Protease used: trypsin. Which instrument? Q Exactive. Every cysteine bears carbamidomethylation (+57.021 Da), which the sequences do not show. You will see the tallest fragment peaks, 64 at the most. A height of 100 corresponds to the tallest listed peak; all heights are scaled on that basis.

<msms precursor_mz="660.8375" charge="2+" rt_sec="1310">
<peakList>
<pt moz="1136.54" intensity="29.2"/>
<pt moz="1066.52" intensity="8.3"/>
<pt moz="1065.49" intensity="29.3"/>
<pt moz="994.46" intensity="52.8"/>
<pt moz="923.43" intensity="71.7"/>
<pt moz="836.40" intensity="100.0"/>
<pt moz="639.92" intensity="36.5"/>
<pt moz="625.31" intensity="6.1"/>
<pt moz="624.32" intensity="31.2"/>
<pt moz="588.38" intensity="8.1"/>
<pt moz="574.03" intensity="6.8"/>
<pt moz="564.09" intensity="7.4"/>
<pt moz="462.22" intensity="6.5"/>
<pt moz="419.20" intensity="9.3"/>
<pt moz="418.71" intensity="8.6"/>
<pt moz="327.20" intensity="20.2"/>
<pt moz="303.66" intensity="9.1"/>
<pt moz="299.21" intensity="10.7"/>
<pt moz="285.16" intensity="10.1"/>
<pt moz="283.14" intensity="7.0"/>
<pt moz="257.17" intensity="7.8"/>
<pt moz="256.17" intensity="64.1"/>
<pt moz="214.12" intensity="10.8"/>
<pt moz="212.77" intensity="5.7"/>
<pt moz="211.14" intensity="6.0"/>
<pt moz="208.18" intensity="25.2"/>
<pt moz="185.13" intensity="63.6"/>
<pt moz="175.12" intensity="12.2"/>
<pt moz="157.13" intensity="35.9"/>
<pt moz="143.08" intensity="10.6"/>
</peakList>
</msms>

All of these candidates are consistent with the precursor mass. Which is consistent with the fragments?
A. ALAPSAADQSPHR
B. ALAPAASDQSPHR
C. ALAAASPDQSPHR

ALAAASPDQSPHR, choice C. The b and y ions that match come to 7 for A, 7 for B and 13 for C.

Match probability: 99%
Marked peaks:
| m/z | ion |
|---|---|
| 143.08 | int. AA |
| 157.13 | a2 |
| 175.12 | y1 |
| 185.13 | b2 |
| 214.12 | int. AAA |
| 256.17 | b3 |
| 299.21 | a4 |
| 327.20 | b4 |
| 418.71 | y7^2 |
| 419.20 | y7^2 13C |
| 462.22 | y8^2 |
| 624.32 | y5 |
| 625.31 | y12^2 |
| 836.40 | y7 |
| 923.43 | y8 |
| 994.46 | y9 |
| 1065.49 | y10 |
| 1136.54 | y11 |